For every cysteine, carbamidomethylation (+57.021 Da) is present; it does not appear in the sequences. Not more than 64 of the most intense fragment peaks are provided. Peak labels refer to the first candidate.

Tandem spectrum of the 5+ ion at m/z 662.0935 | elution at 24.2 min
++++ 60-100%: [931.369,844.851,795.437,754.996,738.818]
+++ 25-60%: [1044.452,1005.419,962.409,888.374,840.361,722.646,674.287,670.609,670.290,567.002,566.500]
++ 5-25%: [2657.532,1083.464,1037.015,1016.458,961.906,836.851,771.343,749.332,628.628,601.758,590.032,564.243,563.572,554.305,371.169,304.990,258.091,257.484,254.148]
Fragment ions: 254.148 -> b3-NH3; 258.091 -> internal PC; 371.169 -> internal PCI; 563.572 -> y13^3+; 601.758 -> y9^2+; 670.290 -> y10^2+; 670.609 -> y16^3+; 674.287 -> b6; 722.646 -> y18^3+; 738.818 -> y11^2+; 754.996 -> y19^3+; 771.343 -> b7; 844.851 -> y13^2+; 888.374 -> y14^2+; 931.369 -> b8; 961.906 -> y15^2+; 962.409 -> b25^3+; 1005.419 -> y16^2+; 1016.458 -> a9; 1044.452 -> b9; 1083.464 -> y18^2+
Peptide: KAAQCDPCIPGVSFSPDHHTRPHCESCR
Confidence: 0.90
Formula: C135H208N46O44S4
Theoretical neutral mass: 3305.4335 Da
Precursor mass error: -0.7 ppm
Share of listed intensity explained: 73%
Backbone bonds with an ion: 13 of 27
From protein: CD27 antigen (CD27, P26842)
Protein's organism: Homo sapiens
Measured neutral mass: 3305.431 Da

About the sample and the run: The sample was prepared from Homo sapiens. Protease: trypsin. MS/MS fragmentation: HCD.